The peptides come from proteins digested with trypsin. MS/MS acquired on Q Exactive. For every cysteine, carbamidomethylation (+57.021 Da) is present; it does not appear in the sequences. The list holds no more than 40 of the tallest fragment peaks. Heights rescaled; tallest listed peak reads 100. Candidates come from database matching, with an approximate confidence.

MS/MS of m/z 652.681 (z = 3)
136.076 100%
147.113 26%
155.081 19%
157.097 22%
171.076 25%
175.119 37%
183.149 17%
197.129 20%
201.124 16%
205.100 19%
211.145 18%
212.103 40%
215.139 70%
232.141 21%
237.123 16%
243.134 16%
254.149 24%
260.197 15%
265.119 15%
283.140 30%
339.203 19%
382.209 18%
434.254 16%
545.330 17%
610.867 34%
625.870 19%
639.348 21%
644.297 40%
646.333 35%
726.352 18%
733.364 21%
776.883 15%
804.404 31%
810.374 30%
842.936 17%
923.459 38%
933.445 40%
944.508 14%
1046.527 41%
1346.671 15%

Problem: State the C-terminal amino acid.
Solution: Arginine (R)

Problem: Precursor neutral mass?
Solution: From (m/z − 1.00728) × 3 we get 1955.021 Da.

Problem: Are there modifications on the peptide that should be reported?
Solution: No modification to report.

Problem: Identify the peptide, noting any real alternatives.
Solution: {"ATVPLQSNVIEASPDMKR": "very strong, 99%"}

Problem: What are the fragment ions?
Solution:
b2-H2O 155.081
y1 175.119
b3-H2O 254.149
internal PLQ 339.203
y3 434.254
internal PLQSNV 639.348
y5 646.333
y6 733.364
y7 804.404
y15²⁺ 842.936
y8 933.445
y9 1046.527
y12 1346.671

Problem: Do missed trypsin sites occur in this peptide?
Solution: 1 missed, following K17.

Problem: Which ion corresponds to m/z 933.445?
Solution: m/z 933.445 = y8; the last 8 residues (EASPDMKR), charge 1+.